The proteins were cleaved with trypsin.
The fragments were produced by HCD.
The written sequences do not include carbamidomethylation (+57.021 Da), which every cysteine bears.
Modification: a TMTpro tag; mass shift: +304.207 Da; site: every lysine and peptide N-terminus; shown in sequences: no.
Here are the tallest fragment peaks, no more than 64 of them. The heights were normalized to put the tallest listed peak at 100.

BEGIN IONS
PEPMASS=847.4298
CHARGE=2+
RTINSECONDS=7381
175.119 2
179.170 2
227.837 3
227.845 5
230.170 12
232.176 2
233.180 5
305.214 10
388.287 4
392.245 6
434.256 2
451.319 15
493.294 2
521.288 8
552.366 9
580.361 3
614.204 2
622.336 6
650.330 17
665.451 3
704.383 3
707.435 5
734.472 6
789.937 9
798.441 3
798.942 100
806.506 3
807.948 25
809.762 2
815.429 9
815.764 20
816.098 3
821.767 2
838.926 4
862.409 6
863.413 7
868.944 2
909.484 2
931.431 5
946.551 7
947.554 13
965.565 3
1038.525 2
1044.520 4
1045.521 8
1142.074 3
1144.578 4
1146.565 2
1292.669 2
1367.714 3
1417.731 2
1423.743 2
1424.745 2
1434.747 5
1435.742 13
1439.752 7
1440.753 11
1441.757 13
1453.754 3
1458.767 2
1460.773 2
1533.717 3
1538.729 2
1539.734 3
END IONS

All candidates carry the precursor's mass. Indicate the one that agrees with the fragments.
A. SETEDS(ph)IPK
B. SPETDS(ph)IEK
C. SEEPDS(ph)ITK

SEEPDS(ph)ITK, labeled C. b and y ions matched: 4 for A, 3 for B and 8 for C.

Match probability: 0.99
Assigned peaks: 305.214: tag ion, 392.245: b1, 451.319: y1, 493.294: a2, 521.288: b2, 552.366: y2, 622.336: a3, 650.330: b3, 665.451: y3, 734.472: y4-H3PO4, 798.441: parent-H3PO4++, 815.429: y4-NH3, 862.409: b5, 863.413: b5 iso1, 931.431: b6-H3PO4, 946.551: y6-H3PO4, 1044.520: y6